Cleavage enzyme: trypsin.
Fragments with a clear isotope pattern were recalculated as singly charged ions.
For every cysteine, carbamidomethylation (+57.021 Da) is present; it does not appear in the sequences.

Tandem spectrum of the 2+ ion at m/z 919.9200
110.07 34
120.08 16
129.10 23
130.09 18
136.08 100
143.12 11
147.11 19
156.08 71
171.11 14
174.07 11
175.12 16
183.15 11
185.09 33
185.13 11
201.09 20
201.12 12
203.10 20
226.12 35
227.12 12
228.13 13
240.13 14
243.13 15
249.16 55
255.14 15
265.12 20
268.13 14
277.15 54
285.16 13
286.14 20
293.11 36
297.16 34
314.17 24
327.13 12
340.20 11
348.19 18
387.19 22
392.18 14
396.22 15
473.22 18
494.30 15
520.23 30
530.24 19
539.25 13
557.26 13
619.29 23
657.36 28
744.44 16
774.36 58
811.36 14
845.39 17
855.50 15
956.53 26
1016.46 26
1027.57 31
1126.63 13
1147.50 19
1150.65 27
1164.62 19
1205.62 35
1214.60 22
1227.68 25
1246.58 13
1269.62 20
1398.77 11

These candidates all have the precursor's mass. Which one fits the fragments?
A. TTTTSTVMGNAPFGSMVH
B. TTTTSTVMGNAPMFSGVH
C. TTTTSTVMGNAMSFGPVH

A, peptide TTTTSTVMGNAPFGSMVH.

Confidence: 0.99
Assigned peaks: y1 = 156.08, y7 = 774.36, immonium H = 110.07, b2-18 = 185.09, PFGSM internal = 520.23, y10 = 1016.46, PFGSMV internal = 619.29, b4-18 = 387.19, b3-18 = 286.14, b2 = 203.10, y5 = 530.24, y11 = 1147.50, y4 = 473.22, y8 = 845.39, immonium F = 120.08, y2 = 255.14, y12 = 1246.58